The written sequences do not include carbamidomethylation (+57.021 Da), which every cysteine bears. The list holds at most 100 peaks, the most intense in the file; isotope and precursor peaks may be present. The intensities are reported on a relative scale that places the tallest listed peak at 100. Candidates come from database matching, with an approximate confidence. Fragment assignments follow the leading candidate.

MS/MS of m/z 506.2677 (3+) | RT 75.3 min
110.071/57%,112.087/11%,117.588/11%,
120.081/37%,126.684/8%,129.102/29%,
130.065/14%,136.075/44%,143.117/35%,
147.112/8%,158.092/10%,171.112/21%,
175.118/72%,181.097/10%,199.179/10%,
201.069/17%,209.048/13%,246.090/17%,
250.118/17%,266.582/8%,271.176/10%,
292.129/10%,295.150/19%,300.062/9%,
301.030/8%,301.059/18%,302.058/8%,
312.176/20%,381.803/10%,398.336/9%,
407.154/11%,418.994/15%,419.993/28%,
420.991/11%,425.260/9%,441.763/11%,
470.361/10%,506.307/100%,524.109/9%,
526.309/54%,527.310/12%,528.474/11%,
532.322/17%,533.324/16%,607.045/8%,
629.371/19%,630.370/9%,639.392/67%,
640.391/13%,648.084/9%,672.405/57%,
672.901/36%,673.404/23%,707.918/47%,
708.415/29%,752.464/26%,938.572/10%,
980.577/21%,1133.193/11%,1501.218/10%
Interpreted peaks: 175.12 = y1 | 312.18 = y2 | 425.26 = y3 | 526.31 = y4 | 639.39 = y5 | 752.46 = y6 | 980.58 = y8 | 246.09 = b2 | 158.09 = y1-NH3 | 295.15 = y2-NH3 | 292.13 = internal YQ | 407.15 = internal YQD | 110.07 = imm. H | 112.09 = imm. R-NH3 | 136.08 = imm. Y | 527.31 = y4 13C | 640.39 = y5 13C
Interpretation: MNYQDLILTLHR (confident)
Formula: C67H109N19O19S
Calculated monoisotopic mass: 1515.7868 Da
Mass error: -3.6 ppm
Explained intensity: 37%
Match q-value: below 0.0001
From protein: Glycine--tRNA ligase alpha subunit (glyQ, A0A0K2GF60)
Location: 1-12
Species: Nitrospira moscoviensis
Residues the ladder does not order: M1-N2, Y3-Q4, D5-L6

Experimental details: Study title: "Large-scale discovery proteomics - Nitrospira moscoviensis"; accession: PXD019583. The biological source of the sample is Nitrospira moscoviensis. Recorded for this sample: run type: fraction series; strain: M-1; genome: NZ_CP011801.1; material: cells; medium: NOB mineral salts medium with nitrite; setting: membrane bioreactor, steady state; extract: soluble protein fraction, high pH reversed-phase fractionated; fraction: high pH fraction 8. Digestion of the proteins employed trypsin. The data come from Q Exactive.